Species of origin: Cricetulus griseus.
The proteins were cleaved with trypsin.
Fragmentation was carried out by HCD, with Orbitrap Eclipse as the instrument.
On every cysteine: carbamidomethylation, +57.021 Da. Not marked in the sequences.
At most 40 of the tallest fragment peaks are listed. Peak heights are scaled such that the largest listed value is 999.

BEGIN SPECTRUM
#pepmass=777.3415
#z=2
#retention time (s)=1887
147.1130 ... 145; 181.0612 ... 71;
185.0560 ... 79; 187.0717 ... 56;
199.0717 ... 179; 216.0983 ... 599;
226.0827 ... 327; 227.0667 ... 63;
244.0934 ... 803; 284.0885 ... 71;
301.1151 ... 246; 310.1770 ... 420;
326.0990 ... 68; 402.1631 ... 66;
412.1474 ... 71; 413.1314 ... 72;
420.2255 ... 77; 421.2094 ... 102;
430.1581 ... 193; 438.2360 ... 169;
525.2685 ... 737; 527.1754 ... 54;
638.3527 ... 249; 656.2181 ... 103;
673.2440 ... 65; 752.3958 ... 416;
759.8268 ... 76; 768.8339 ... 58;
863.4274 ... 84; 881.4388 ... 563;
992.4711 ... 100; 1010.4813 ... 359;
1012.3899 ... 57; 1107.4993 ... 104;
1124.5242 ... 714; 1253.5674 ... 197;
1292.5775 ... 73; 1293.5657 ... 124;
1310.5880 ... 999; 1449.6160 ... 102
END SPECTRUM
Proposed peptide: NEGENEENLSQYK
Assignment confidence: 99%
Mods: none
Precursor mass error: +2.8 ppm
Intensity explained: 94%
Bond coverage: 11 of 12
Fragment annotation: y1 147.11; EG internal 187.07; a2 216.10; b2-H2O 226.08; b2-NH3 227.07; b2 244.09; b3-NH3 284.09; b3 301.12; y2 310.18; a4 402.16; b4-H2O 412.15; b4-NH3 413.13; y3-H2O 420.23; y3-NH3 421.21; b4 430.16; y3 438.24; y4 525.27; b5-NH3 527.18; y5 638.35; b6-NH3 656.22; b6 673.24; y6 752.40; p-NH3 2+ 768.83; y7-H2O 863.43; y7 881.44; y8-H2O 992.47; y8 1010.48; b9-NH3 1012.39; y9-NH3 1107.50; y9 1124.52; y10 1253.57; y11-H2O 1292.58; y11-NH3 1293.57; y11 1310.59